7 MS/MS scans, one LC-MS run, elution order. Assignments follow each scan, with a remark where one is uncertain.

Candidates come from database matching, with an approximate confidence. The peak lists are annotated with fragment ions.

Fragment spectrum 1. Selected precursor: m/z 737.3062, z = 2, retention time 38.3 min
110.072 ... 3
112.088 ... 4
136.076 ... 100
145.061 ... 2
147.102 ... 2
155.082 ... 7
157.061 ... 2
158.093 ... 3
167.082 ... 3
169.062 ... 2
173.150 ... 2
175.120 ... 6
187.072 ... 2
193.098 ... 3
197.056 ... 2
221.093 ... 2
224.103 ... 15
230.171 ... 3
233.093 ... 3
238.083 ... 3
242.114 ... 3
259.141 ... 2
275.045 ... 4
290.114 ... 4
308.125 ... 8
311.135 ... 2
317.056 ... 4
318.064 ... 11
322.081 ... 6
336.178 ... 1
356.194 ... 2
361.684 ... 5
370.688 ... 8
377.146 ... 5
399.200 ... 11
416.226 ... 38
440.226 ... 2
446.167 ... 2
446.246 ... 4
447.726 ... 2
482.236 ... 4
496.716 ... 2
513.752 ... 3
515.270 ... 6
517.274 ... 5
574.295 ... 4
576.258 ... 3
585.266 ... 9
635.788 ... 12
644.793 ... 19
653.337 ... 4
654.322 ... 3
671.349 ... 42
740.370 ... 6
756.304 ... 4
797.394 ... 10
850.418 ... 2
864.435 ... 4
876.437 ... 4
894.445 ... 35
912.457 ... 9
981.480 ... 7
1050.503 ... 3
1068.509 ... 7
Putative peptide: unknown

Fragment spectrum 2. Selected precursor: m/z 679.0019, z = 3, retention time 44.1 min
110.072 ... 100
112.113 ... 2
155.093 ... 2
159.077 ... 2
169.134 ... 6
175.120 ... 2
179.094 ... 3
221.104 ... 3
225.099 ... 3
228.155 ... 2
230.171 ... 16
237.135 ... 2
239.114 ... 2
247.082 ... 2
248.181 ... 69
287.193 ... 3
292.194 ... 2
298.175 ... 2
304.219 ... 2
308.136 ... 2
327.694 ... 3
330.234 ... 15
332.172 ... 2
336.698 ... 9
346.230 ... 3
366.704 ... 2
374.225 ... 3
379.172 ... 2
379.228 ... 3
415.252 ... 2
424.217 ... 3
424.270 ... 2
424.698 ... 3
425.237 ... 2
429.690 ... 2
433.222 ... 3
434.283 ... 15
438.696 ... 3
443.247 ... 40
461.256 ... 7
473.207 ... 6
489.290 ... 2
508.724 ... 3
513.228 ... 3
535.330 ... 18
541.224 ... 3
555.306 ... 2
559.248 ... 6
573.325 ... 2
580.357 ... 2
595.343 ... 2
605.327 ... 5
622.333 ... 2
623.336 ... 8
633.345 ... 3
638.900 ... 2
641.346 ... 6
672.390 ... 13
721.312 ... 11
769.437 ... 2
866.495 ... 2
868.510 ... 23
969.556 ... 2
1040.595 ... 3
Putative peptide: no peptide assigned

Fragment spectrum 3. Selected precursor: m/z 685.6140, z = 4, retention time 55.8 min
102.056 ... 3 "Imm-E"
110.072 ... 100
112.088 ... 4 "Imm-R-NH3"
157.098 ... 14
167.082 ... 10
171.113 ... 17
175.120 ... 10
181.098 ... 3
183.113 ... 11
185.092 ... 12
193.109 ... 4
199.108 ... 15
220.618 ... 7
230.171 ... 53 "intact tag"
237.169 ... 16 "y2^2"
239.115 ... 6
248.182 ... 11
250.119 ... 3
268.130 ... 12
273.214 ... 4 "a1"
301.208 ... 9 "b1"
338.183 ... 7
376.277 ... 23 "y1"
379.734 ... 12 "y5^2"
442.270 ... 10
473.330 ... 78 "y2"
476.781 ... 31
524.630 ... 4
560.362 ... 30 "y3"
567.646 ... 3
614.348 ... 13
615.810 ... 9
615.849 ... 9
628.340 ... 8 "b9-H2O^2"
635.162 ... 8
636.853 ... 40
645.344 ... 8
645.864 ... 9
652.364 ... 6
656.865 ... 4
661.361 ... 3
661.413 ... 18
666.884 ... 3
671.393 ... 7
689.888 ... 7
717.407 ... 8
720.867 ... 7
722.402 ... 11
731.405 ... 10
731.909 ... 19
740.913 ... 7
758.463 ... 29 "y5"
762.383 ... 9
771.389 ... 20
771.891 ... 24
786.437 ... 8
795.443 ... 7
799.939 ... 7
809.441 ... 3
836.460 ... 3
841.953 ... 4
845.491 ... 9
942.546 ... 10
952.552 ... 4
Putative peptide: (+229.16)-ARFLPESENGFTVSC(+57.02)GTPSPK(+229.16)
Match confidence: 55%
Next best: anything else [45%]

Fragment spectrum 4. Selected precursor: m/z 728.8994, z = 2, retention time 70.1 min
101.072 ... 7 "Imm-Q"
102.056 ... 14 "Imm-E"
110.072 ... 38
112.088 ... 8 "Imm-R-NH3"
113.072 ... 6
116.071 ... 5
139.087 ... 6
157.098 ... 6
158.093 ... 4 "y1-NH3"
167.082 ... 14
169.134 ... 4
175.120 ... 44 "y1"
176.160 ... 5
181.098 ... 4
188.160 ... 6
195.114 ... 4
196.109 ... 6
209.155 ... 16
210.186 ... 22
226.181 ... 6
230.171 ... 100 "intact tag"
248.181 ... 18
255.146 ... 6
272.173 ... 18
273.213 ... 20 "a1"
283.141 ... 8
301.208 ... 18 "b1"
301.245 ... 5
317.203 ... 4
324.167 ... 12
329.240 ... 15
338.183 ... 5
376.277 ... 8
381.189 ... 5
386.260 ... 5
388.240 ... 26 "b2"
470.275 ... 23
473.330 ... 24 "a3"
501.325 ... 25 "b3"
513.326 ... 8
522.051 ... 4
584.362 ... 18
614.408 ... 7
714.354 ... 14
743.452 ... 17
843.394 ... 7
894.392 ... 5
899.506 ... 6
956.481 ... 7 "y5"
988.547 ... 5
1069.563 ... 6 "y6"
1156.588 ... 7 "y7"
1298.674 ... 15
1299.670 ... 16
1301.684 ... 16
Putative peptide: (+229.16)-ASLEQK(+229.16)S(+79.97)R
Match confidence: 45%
Next best: anything else [55%]

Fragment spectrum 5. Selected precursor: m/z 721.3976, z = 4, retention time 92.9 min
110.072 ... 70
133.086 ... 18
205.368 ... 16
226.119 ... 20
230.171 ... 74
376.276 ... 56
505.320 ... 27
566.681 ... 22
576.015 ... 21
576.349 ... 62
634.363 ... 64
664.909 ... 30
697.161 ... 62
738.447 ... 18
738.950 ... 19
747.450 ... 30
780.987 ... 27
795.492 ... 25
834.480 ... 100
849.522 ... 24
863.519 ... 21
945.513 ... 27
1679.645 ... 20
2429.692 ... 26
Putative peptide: unassigned

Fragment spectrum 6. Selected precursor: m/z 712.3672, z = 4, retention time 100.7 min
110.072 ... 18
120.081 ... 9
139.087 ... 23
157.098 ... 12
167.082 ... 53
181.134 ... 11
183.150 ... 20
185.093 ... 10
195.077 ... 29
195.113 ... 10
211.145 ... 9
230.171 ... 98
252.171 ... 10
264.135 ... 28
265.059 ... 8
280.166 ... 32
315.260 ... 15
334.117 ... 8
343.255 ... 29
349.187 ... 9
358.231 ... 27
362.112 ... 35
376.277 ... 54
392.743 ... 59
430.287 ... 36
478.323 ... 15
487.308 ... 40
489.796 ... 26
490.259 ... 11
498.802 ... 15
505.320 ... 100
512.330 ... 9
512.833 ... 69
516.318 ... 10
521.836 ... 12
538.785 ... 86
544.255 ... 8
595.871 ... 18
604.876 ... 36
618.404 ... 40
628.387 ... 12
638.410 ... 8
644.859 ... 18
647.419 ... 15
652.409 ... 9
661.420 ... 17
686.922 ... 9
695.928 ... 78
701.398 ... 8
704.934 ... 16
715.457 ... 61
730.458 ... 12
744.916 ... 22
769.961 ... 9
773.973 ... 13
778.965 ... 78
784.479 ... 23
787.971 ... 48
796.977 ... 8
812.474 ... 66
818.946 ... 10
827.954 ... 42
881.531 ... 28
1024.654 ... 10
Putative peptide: no reliable match

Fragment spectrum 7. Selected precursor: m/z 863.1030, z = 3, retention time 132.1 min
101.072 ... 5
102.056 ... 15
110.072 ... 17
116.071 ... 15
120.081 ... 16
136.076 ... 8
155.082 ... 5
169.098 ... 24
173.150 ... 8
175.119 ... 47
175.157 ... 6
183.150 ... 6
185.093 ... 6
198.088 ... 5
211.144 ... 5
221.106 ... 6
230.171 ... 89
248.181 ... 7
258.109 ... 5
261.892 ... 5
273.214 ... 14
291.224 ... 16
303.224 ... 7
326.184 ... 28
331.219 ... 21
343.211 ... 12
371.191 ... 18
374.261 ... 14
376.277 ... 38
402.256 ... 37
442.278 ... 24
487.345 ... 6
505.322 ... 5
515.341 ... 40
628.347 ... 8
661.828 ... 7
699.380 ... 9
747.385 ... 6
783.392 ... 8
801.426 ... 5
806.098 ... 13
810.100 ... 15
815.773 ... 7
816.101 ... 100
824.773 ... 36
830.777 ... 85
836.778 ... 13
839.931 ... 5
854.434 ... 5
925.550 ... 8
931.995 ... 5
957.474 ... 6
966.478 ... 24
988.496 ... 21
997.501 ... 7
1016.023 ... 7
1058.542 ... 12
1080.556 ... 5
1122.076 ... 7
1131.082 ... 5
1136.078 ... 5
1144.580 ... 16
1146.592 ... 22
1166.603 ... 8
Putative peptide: none found

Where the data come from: This sample is of Mus musculus origin. Proteolytic enzyme: trypsin. Fragmentation | HCD.